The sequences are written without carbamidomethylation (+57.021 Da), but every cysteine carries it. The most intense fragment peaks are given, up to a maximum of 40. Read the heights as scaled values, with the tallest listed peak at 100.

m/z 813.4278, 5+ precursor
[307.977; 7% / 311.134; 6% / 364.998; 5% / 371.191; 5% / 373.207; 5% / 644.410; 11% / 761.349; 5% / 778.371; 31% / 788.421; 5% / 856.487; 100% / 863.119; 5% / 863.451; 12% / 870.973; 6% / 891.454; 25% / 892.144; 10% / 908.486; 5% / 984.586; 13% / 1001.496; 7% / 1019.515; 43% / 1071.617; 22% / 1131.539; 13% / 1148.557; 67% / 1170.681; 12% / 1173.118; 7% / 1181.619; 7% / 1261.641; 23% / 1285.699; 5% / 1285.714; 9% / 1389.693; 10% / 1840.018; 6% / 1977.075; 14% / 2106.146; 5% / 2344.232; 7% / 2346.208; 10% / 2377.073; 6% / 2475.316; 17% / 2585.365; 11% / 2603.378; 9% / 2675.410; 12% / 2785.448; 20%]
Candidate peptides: {"[Delta:H(2)C(2)]-KLHDEEIQELQAQIQEQHVQIDVDVSKPDLTAALR": 0.80, "something else": 0.20}
Measured neutral mass: 4062.103 Da
Fragment ions:
[307.977; 7% unknown / 311.134; 6% unknown / 364.998; 5% unknown / 371.191; 5% internal EIQ / 373.207; 5% unknown / 644.410; 11% y6+ / 761.349; 5% b6-NH3+ / 778.371; 31% b6+ / 788.421; 5% unknown / 856.487; 100% y8+ / 863.119; 5% unknown / 863.451; 12% unknown / 870.973; 6% y16++ / 891.454; 25% b7+ / 892.144; 10% y24+++ / 908.486; 5% unknown / 984.586; 13% y9+ / 1001.496; 7% b8-H2O+ / 1019.515; 43% b8+ / 1071.617; 22% y10+ / 1131.539; 13% b9-NH3+ / 1148.557; 67% b9+ / 1170.681; 12% y11+ / 1173.118; 7% y21-NH3++ / 1181.619; 7% y21++ / 1261.641; 23% b10+ / 1285.699; 5% unknown / 1285.714; 9% y12+ / 1389.693; 10% b11+ / 1840.018; 6% y17+ / 1977.075; 14% y18+ / 2106.146; 5% unknown / 2344.232; 7% y21-H2O+ / 2346.208; 10% unknown / 2377.073; 6% unknown / 2475.316; 17% y22+ / 2585.365; 11% y23-H2O+ / 2603.378; 9% y23+ / 2675.410; 12% unknown / 2785.448; 20% y25-NH3+]

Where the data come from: The sample was sourced from Rattus norvegicus. Proteins were cut into peptides with trypsin. For these measurements the instrument was Q Exactive. Note that fragments of known charge are reported as if singly charged.